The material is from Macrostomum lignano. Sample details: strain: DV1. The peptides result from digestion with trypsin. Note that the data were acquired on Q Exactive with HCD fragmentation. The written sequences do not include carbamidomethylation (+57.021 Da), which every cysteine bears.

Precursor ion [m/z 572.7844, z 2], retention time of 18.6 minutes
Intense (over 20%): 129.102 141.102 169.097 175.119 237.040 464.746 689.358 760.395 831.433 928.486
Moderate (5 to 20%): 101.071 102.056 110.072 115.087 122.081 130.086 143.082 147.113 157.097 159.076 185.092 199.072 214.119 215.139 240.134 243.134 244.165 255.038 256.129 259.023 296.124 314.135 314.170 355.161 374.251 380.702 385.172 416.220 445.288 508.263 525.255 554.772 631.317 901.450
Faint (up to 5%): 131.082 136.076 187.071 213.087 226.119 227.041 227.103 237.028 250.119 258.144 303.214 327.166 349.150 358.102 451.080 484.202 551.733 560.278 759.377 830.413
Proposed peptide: [+42.0106]-SSPAADEAAKR [99%]
Modified residues: acetylation on the N-terminus
Calculated mass: 1143.5520 Da
Mass error: +1.9 ppm
Share of listed intensity explained: 66%
Bond coverage: 9 of 10
Precursor neutral mass: 1143.554 Da
Order not fixed by the main ion series: D6-E7
Identified fragments: {"y1": 175.119, "y2": 303.214, "y3": 374.251, "y4": 445.288, "y6": 689.358, "y7": 760.395, "y7²⁺": 380.702, "y8": 831.433, "y8²⁺": 416.220, "y9": 928.486, "y9²⁺": 464.746, "y10²⁺": 508.263, "b3": 314.135, "b4": 385.172, "b2-H2O": 199.072, "b3-H2O": 296.124, "a1": 102.056, "internal AA-CO": 115.087, "internal PA-CO": 141.102, "internal AA": 143.082, "internal SP-CO": 157.097, "internal AD-CO": 159.076, "internal PA": 169.097, "internal SP": 185.092, "internal AD": 187.071, "internal PAA": 240.134, "internal SPA": 256.129, "internal SPAA": 327.166, "internal PAAD": 355.161, "internal PAADE": 484.202}